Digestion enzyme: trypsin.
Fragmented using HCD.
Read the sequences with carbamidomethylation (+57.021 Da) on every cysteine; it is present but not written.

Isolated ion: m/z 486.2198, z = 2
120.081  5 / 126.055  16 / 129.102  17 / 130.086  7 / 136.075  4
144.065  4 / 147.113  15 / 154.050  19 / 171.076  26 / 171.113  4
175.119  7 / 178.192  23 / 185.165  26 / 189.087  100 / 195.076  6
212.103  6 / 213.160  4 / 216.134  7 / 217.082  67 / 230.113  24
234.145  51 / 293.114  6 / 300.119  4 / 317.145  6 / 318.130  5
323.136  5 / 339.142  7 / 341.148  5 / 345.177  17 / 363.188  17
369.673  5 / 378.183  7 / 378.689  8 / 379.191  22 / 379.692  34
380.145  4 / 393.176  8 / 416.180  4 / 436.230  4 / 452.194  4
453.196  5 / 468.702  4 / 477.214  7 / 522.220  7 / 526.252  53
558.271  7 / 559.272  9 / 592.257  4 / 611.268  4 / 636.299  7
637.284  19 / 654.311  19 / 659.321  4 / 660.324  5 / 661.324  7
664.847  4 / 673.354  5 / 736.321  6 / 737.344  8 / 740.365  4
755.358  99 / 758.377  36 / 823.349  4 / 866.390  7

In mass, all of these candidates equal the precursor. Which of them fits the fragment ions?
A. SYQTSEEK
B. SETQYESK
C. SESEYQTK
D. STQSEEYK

B
Matched b and y fragment ions: 1 for A, 9 for B, 4 for C and 3 for D.

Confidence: 99%
Marked peaks: y1 at 147.113, y2 at 234.145, y3 at 363.188, y4 at 526.252, y5 at 654.311, y6 at 755.358, y6 2+ at 378.183, b2 at 217.082, b3 at 318.130, y1-H2O at 129.102, y1-NH3 at 130.086, y2-H2O at 216.134, y3-H2O at 345.177, y5-H2O at 636.299, y5-NH3 at 637.284, y6-H2O at 737.344, y6-NH3 2+ at 369.673, y7-H2O at 866.390, b3-H2O at 300.119, a2 at 189.087, precursor-H2O 2+ at 477.214, int(TQ-H2O) at 212.103, int(TQ) at 230.113, int(YE) at 293.114, int(YES) at 380.145, int(TQY) at 393.176, int(ETQY) at 522.220, Imm-Y at 136.075